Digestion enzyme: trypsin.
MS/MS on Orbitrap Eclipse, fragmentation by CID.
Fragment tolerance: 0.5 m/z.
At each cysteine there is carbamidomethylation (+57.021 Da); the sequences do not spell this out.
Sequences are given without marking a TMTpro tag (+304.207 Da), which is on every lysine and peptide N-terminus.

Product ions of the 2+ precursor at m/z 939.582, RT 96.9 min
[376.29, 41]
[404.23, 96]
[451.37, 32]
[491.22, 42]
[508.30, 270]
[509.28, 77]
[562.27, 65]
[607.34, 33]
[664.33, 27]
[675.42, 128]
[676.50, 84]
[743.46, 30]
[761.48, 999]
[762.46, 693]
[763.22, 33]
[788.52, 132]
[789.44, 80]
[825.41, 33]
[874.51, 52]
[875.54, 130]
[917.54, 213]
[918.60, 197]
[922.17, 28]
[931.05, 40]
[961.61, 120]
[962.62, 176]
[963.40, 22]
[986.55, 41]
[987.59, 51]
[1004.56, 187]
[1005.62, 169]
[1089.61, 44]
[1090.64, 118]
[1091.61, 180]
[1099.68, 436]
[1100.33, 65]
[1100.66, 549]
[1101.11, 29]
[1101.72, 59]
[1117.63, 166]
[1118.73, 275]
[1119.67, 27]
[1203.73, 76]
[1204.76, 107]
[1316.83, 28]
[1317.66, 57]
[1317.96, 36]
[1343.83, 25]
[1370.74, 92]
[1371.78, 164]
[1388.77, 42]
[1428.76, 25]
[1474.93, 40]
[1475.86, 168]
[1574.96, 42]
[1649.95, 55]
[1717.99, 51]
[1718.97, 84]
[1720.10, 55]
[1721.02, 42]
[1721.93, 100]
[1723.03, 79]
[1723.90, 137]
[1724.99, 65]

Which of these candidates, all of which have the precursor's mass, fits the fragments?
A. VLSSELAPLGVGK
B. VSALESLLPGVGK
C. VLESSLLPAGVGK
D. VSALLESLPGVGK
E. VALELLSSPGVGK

Which one? D, VSALLESLPGVGK. The number of matched b and y ions is 10 for A, 17 for B, 7 for C, 20 for D and 9 for E.

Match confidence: 0.99
Explained peaks:
451.37 → y1
508.30 → y2
607.34 → y3
664.33 → y4
761.48 → y5
874.51 → y6
961.61 → y7
1090.64 → y8
1203.73 → y9
1316.83 → y10
1474.93 → y12
404.23 → b1
562.27 → b3
675.42 → b4
788.52 → b5
917.54 → b6
1004.56 → b7
1117.63 → b8
1370.74 → b11
743.46 → y5-H2O
986.55 → b7-H2O
987.59 → b7-NH3
1099.68 → b8-H2O
1100.66 → b8-NH3
376.29 → a1
1089.61 → a8
509.28 → y2 M+1
789.44 → b5 M+1